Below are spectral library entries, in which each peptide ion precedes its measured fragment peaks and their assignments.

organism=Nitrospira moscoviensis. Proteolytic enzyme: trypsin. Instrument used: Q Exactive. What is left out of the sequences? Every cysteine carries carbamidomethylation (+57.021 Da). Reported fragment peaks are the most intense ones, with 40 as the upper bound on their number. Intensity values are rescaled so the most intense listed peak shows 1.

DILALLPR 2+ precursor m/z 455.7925
- 72.082|1.000
- 86.097|0.430 = Imm-L/I
- 324.193|0.391 = b(3)-H2O
- 241.155|0.283
- 255.145|0.277 = y(2)-NH3
- 187.145|0.270
- 569.379|0.252 = y(5)
- 272.172|0.203 = y(2)
- 670.427|0.184
- 175.119|0.161 = y(1)
- 70.066|0.159 = Imm-P
- 178.124|0.145
- 385.255|0.122 = y(3)
- 342.204|0.112 = b(3)
- 215.139|0.106
- 74.061|0.097
- 219.175|0.089
- 213.160|0.085
- 120.081|0.082
- 89.060|0.073
- 123.081|0.071
- 129.103|0.062
- 211.133|0.061
- 222.077|0.061
- 201.113|0.059
- 437.277|0.058
- 286.177|0.056
- 72.078|0.050
- 84.082|0.049
- 183.114|0.048
- 296.198|0.043
- 269.138|0.042
- 136.076|0.042
- 110.072|0.040
- 185.129|0.036
- 133.087|0.035
- 418.208|0.033
- 157.135|0.030
- 212.142|0.030
- 221.325|0.029
Estimated confidence: high, 95%

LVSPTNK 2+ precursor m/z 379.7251
- 86.097|1.000 = Imm-L/I
- 251.047|0.755
- 185.165|0.438 = a(2)
- 72.082|0.428 = Imm-V
- 129.103|0.362 = y(1)-H2O
- 84.082|0.341 = Imm-K-NH3
- 70.066|0.296 = Imm-P
- 130.087|0.283 = y(1)-NH3
- 136.076|0.211
- 237.110|0.202
- 147.113|0.184 = y(1)
- 72.498|0.170
- 110.072|0.153
- 97.066|0.140
- 183.175|0.129
- 546.285|0.121 = y(5)
- 57.071|0.116
- 500.284|0.114
- 74.061|0.113 = Imm-T
- 120.081|0.110
- 165.052|0.109
- 213.161|0.089 = b(2)
- 459.256|0.081 = y(4)
- 72.493|0.078
- 56.051|0.076
- 213.124|0.072
- 585.373|0.068
- 261.157|0.066 = y(2)
- 155.082|0.065
- 201.186|0.062
- 175.120|0.062
- 360.203|0.060
- 362.205|0.058 = y(3)
- 185.640|0.056
- 185.093|0.055 = internal-SP
- 537.295|0.053
- 209.078|0.053
- 568.418|0.052
- 157.086|0.050
- 163.089|0.049
Estimated confidence: very high, 99%

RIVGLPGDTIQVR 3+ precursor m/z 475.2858
- 511.373|1.000 = a(5)
- 539.368|0.883 = b(5)
- 426.283|0.699 = b(4)
- 788.427|0.550 = y(7)
- 175.120|0.396 = y(1)
- 616.379|0.388 = y(5)
- 402.247|0.360 = y(3)
- 270.109|0.305 = internal-PGD
- 515.331|0.248 = y(4)
- 129.103|0.215
- 99.045|0.210
- 136.076|0.195
- 120.081|0.193
- 155.082|0.187 = internal-PG
- 731.406|0.181 = y(6)
- 808.469|0.151 = b(8)
- 770.415|0.141 = y(7)-H2O
- 443.246|0.133 = y(8)²⁺
- 885.484|0.126 = y(8)
- 127.087|0.125 = b(2)-NH3²⁺
- 187.144|0.117
- 110.072|0.104
- 225.172|0.104
- 486.305|0.103
- 274.188|0.096 = y(2)
- 147.113|0.093
- 186.124|0.090
- 158.093|0.090 = y(1)-NH3
- 112.088|0.082 = Imm-R-NH3
- 279.098|0.080
- 239.096|0.079
- 130.087|0.079
- 398.289|0.075 = a(4)
- 494.344|0.069
- 157.109|0.064 = y(1)-H2O
- 299.063|0.060
- 167.056|0.059
- 353.147|0.059
- 225.043|0.057
- 385.218|0.057 = y(3)-NH3
Estimated confidence: very high, 99%